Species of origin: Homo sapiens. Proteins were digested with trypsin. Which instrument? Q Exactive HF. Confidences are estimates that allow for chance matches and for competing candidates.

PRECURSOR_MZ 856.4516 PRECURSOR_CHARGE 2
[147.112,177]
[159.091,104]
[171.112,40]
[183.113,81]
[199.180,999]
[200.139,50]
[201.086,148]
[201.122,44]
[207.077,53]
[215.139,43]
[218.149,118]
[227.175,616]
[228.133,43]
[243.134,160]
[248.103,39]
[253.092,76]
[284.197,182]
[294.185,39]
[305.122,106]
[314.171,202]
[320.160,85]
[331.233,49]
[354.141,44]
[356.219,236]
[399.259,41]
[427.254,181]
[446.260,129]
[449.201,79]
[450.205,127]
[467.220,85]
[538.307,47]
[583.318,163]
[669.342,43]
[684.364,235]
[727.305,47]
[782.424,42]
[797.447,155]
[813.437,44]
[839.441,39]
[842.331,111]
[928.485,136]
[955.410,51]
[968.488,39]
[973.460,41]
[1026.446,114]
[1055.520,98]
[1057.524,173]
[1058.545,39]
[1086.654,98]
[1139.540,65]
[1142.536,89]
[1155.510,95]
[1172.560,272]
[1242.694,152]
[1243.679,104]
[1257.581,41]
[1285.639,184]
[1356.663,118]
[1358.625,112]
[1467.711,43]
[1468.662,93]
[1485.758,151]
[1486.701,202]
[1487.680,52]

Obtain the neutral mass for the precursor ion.
Evaluating 2 × (m/z − 1.00728) gives 1710.889 Da.

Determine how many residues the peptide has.
15 residues long.

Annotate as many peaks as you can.
ion	m/z
y1 +K	147.112
y2 +A	218.149
y3 +I	331.233
y4 +D	446.260
y5 +H	583.318
y6 +T	684.364
y7 +L	797.447
y8 +M	928.485
y9 +E	1057.524
y10 +D	1172.560
y11 +L	1285.639
y12 +A	1356.663
b2 +LL	227.175
b3 +E	356.219
b4 +A	427.254
y2-H2O	200.139
y2-NH3	201.122
y13-H2O	1467.711
a2	199.180
a4	399.259
internal EA	201.086
internal LT	215.139
internal LE	243.134
internal HD	253.092
internal LEA	314.171
internal THD	354.141
internal LTHD	467.220

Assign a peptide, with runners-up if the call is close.
LLEALDEMLTHDIAK
Confidence in the match: 0.99
Runners-up: none

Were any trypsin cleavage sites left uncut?
Missed cleavages: none.

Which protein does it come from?
EH domain-containing protein 2 (EHD2, Q9NZN4), residues 378 to 392.